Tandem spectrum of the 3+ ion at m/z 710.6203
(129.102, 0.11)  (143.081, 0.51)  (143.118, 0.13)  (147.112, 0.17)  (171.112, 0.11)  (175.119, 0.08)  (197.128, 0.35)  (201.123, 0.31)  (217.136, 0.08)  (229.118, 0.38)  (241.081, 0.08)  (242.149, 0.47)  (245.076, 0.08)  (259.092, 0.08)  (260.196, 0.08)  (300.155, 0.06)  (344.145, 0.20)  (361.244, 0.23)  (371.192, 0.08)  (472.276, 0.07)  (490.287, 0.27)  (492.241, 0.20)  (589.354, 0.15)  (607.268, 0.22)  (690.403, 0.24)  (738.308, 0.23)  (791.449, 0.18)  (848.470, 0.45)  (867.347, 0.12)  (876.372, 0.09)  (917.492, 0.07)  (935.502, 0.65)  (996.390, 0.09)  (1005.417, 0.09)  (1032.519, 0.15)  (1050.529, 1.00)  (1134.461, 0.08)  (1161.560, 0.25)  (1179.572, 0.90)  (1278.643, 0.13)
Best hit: KMLGEDSDEEEEMDTSER
Estimated probability: 90%
PTMs: none; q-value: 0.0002; Neutral mass: 2128.839 Da; Residues whose order the peaks leave open: K1-D8, T15-E17
Peak annotations:
175.119: y1
492.241: y4
607.268: y5
738.308: y6
867.347: y7
876.372: b8
996.390: y8
1005.417: b9
1134.461: b10
Likely also present: AAVEDSGTTVETIK, 2+, precursor 710.86. Ions: b2 143.081, y1 147.112, b3 242.149, y2 260.196, y3 361.244, b4 371.192, y4 490.287, y5 589.354, y6 690.403, y7 791.449, y8 848.470, y9 935.502, y10 1050.529, y11 1179.572, y12 1278.643

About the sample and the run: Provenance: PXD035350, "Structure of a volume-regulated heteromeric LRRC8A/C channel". The study covers Homo sapiens and Mus musculus. The peptides result from digestion with trypsin. Instrument of acquisition: Orbitrap Exploris 480.